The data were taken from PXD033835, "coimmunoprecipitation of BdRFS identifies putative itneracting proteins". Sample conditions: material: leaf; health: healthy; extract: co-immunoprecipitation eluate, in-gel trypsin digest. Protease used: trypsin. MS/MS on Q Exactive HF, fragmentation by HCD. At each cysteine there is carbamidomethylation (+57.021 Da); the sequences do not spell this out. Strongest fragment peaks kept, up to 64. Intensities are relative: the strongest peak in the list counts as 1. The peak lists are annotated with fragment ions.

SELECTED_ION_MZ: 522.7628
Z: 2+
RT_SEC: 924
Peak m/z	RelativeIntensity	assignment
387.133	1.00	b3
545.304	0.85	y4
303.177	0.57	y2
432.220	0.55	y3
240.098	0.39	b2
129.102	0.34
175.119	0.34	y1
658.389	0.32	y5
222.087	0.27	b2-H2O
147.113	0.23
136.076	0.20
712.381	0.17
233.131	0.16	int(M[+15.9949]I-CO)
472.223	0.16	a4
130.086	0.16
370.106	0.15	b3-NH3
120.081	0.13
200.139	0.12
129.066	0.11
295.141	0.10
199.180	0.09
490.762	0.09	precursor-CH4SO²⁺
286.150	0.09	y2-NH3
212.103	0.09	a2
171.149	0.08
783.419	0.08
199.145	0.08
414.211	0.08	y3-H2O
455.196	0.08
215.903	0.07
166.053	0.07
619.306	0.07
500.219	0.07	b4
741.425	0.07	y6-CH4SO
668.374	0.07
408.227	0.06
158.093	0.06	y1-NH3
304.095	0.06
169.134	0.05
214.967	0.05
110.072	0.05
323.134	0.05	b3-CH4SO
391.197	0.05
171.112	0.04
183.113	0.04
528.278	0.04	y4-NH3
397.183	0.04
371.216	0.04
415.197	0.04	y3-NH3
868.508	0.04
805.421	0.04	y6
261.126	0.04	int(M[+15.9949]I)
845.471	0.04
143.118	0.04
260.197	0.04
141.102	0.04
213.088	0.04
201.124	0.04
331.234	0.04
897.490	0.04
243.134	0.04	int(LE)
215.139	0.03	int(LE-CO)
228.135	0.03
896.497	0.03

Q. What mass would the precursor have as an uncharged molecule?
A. Computed: 1043.511 Da. Method: (m/z − 1.00728) × 2.

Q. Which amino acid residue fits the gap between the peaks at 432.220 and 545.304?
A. For a gap of 113.084, the match is leucine or isoleucine (L/I), with residue mass 113.084.

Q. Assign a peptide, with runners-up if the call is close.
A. [-17.0265]-QQM[+15.9949]ILEQR [99%]

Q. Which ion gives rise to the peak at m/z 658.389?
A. The ion observed at m/z 658.389 is y5. It represents the last 5 residues (ILEQR), charge 1+.

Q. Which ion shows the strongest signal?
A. m/z 387.133, ion b3, the first 3 residues (QQM), charge 1+.

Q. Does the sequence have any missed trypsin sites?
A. Missed cleavages: none.

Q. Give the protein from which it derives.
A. 50S ribosomal protein 5, chloroplastic (LOC100845895, I1HEJ8), residues 142 to 149.